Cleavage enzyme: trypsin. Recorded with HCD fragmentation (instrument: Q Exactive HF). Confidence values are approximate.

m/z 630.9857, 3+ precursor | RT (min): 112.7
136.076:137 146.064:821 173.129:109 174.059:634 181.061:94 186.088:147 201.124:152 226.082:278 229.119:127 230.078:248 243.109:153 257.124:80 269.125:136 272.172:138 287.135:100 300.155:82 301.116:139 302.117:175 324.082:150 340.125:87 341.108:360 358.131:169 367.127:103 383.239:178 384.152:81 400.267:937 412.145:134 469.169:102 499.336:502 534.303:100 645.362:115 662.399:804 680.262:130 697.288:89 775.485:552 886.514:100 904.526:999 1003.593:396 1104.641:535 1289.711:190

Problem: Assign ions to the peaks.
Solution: 400.267 y3, 499.336 y4, 662.399 y5, 775.485 y6, 904.526 y7, 1003.593 y8, 1104.641 y9, 1289.711 y11, 645.362 y11 2+, 174.059 b1, 302.117 b2, 383.239 y3-NH3, 886.514 y7-H2O, 146.064 a1, 173.129 TV-CO internal, 186.088 GQ internal, 201.124 TV internal, 229.119 VE internal, 230.078 ND internal, 243.109 QN internal, 257.124 AGQ internal, 269.125 GQT-H2O internal, 287.135 GQT internal, 301.116 NDA internal, 136.076 imm(Y)

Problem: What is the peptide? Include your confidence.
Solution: {"(+42.01)-MQNDAGQTVELYVPRK": "99%"}

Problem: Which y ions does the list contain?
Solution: y3, y4, y5, y6, y7, y8, y9 and y11.